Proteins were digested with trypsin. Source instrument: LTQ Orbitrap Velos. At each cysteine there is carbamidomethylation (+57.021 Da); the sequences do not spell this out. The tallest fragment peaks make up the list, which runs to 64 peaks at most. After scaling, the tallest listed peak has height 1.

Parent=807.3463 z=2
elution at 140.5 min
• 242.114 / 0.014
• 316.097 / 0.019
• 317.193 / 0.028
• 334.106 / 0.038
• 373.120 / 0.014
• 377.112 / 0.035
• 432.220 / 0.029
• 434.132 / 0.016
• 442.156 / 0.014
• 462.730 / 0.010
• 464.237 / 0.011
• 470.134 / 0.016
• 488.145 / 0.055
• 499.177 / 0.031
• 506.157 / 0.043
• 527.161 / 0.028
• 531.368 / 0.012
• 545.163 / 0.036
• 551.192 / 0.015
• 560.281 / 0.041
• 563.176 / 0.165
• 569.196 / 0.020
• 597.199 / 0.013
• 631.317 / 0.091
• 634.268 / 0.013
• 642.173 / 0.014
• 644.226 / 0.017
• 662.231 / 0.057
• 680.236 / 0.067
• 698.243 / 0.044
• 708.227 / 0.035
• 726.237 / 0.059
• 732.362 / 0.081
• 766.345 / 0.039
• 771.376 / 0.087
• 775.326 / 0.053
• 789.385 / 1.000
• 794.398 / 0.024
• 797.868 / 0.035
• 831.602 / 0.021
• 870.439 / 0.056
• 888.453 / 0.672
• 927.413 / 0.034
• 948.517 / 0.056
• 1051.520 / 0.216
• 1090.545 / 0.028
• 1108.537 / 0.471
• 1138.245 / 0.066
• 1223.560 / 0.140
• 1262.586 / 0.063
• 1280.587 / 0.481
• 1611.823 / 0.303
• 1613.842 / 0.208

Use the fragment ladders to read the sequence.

Since the precursor at m/z 807.3463 has charge 2+, its neutral mass is 1612.678 Da.

The y series goes from the C-terminus, and its starting value is water plus a proton (19.018):
y(n) 317.193: +298.175 = a gap, not read here
y(n) 432.220: +115.027 = D
y(n) 560.281: +128.061 = Q
y(n) 631.317: +71.036 = A
y(n) 732.362: +101.045 = T
y(n) 789.385: +57.023 = G
y(n) 888.453: +99.068 = V
y(n) 1051.520: +163.067 = Y
y(n) 1108.537: +57.017 = G
y(n) 1223.560: +115.023 = D
y(n) 1280.587: +57.027 = G
From the final y ion to the whole peptide (MH+): 333.10 = tentatively M(+15.99) + W, order unknown

With a proton (1.007) as the starting point, the b ladder from the N-terminus reads:
b(n) 334.106: +333.099 = tentatively M(+15.99) + W, order unknown
b(n) 506.157: +172.051 = tentatively D + G, order unknown
b(n) 563.176: +57.019 = G
b(n) 726.237: +163.061 = Y

Combined: <gap 333.099>GDGYVGTAQD<gap 298.175>. These steps give only the mass of each gap.

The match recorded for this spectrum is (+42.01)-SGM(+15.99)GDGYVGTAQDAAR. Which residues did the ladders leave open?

(+42.01)-SGM(+15.99) weighs 333.099, for the gap of 333.099.
AAR weighs 298.175, for the gap of 298.175.
Peptide mass: 1612.679 Da (calculated).

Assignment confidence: firm
Peak annotations: 317.19 [y3+]; 432.22 [y4+]; 560.28 [y5+]; 631.32 [y6+]; 732.36 [y7+]; 789.39 [y8+]; 888.45 [y9+]; 1051.52 [y10+]; 1108.54 [y11+]; 1223.56 [y12+]; 1280.59 [y13+]; 334.11 [b3+]; 506.16 [b5+]; 563.18 [b6+]; 726.24 [b7+]; 771.38 [y8-H2O+]; 870.44 [y9-H2O+]; 1262.59 [y13-H2O+]; 316.10 [b3-H2O+]; 373.12 [b4-H2O+]; 442.16 [b5-CH4SO+]; 488.15 [b5-H2O+]; 499.18 [b6-CH4SO+]; 545.16 [b6-H2O+]; 708.23 [b7-H2O+]; 698.24 [a7+]; 377.11 [int. GM(+15.99)GD]